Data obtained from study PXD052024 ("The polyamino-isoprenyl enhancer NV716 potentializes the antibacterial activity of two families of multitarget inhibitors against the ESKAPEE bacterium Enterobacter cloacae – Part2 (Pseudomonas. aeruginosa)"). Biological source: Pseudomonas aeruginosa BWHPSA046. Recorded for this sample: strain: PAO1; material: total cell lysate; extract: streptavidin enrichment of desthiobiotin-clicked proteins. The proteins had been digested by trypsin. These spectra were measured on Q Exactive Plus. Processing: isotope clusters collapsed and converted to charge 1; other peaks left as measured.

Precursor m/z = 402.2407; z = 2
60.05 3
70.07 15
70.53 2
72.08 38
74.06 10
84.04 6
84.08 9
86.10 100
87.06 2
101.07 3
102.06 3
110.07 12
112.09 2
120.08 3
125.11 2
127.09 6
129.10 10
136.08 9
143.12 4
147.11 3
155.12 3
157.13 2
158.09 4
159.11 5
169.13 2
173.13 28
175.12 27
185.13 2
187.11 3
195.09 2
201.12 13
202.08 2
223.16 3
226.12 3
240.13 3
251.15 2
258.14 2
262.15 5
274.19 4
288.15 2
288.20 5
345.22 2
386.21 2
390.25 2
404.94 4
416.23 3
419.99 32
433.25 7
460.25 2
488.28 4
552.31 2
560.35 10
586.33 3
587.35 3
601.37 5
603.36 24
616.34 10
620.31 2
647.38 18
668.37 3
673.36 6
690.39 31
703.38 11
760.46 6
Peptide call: LSGLK[Carbamyl]SR
Confidence: high
Modified residues: carbamylation on K5
Elemental formula: C33H62N12O11
Calculated mass: 802.4661 Da
Precursor mass error: +0.9 ppm
Cleavages seen: 6 of 6
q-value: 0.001
Organism: Pseudomonas aeruginosa
Measured neutral mass: 802.467 Da
Residues whose order the peaks leave open: none
Interpreted peaks: 60.05 immonium S, 86.10 immonium L/I, 112.09 immonium R-NH3, 158.09 y1-NH3+, 173.13 a2+, 175.12 y1+, 201.12 b2+, 240.13 b3-H2O+, 258.14 b3+, 262.15 y2+, 416.23 y3-NH3+, 433.25 y3+, 586.33 y5-NH3+, 603.36 y5+, 673.36 y6-NH3+, 690.39 y6+